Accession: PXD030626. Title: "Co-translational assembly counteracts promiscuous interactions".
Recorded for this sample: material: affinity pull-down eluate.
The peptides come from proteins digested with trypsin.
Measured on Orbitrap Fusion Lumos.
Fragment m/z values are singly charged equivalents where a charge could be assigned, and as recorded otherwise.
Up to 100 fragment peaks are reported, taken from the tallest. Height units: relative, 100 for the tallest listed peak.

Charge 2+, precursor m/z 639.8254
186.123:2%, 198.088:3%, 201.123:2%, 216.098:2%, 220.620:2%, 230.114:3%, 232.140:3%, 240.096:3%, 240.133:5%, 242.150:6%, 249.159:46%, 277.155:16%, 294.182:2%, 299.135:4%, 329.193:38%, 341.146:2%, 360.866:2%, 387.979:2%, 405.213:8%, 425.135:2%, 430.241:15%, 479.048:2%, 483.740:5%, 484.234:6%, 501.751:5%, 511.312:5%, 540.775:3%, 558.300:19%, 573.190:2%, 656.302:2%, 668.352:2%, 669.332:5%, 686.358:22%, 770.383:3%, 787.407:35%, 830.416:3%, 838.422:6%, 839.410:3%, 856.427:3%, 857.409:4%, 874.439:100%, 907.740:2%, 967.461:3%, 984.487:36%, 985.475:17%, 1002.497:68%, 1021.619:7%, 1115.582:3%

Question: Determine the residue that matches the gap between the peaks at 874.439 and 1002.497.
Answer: Here the gap is 128.058, a match for glutamine (Q) with its residue mass of 128.059.

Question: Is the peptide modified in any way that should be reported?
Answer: Negative.

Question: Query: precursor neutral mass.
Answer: 1277.636 Da, where the mass equals 2 times (m/z − 1.00728).

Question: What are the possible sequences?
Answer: YLQSTQQTPGR
Reliability: near certain

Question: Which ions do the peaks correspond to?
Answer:
232.140 y2
329.193 y3
430.241 y4
558.300 y5
686.358 y6
787.407 y7
874.439 y8
1002.497 y9
501.751 y9^2
1115.582 y10
277.155 b2
405.213 b3
668.352 y6-H2O
669.332 y6-NH3
770.383 y7-NH3
856.427 y8-H2O
857.409 y8-NH3
984.487 y9-H2O
985.475 y9-NH3
249.159 a2
198.088 int QS-H2O
216.098 int QS
230.114 int TQ
242.150 int LQ

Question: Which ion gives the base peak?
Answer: The peak at m/z 874.439 comes from y8, that is, the last 8 residues (STQQTPGR), charge 1+.